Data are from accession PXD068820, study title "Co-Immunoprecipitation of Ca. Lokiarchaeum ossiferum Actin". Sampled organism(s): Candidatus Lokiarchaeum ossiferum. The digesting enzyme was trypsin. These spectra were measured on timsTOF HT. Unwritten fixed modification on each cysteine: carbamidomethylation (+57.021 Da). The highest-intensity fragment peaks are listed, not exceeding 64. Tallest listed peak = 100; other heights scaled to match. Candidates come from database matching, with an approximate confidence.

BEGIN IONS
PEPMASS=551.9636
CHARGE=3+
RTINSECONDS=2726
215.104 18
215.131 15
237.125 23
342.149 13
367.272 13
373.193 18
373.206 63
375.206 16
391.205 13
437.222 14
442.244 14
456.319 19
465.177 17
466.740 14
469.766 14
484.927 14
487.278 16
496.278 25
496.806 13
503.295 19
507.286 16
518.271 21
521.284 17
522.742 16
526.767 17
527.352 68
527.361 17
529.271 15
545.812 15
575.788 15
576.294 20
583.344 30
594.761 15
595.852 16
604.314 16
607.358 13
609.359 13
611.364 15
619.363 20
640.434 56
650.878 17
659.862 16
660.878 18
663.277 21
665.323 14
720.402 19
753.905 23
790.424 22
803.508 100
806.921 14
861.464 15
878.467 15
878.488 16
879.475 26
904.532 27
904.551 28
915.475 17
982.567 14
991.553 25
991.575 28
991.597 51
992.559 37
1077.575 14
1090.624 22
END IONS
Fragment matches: 373.21 is y3; 583.34 is y5; 720.40 is y6; 878.47 is y8; 991.55 is y9; 496.28 is y9++; 1090.62 is y10; 545.81 is y10++; 659.86 is y12++; 753.91 is y14++; 465.18 is b4; 487.28 is y9-H2O++; 575.79 is b11-H2O++; 576.29 is b11-H2O++ iso1
Assignment: FGMEVVIGTHPIPEK (prob. 0.99)
Modified residues: none
Molecular formula: C76H120N18O21S
Explained intensity: 23%
Backbone bonds with an ion: 9 of 14
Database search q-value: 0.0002
Source protein: CGGC domain-containing protein (NEF87_004706, A0ABY6I0S5)
Protein positions: 100-114
Species: Candidatus Lokiarchaeum